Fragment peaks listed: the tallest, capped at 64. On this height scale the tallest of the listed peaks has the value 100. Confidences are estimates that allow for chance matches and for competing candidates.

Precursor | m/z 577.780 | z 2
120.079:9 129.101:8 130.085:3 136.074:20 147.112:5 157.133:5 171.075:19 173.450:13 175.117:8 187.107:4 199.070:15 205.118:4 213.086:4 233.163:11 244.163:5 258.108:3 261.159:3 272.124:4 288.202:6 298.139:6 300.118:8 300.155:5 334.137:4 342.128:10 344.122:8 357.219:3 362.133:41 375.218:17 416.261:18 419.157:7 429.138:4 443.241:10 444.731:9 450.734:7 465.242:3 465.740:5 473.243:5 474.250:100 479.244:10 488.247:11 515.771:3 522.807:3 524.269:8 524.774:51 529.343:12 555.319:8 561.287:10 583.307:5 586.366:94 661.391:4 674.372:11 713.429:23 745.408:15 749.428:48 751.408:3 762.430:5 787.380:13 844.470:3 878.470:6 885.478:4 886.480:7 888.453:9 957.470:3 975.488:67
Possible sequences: {"(ac)-M(ox)SEYGLQLR": "99%"}
Formula: C49H79N13O17S
Share of listed intensity explained: 40%
Backbone bonds with an ion: 7 of 8
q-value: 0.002
Precursor neutral mass: 1153.545 Da
Order not fixed by the main ion series: M1-S2
Ions assigned: {"Y immonium": 136.074, "y1": 175.117, "b2-CH4SO": 213.086, "y2": 288.202, "b3-CH4SO": 342.128, "y6²⁺": 375.218, "y3": 416.261, "y8-H2O²⁺": 474.250, "y4": 529.343, "y5": 586.366, "y6": 749.428, "y7": 878.470}

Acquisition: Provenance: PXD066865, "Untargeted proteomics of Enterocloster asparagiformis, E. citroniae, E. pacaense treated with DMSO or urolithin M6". Experimental condition: material: cell lysate; treatment: vehicle (DMSO); time: 4 h. Peptides were produced with trypsin as the protease. These spectra were measured on Orbitrap Fusion.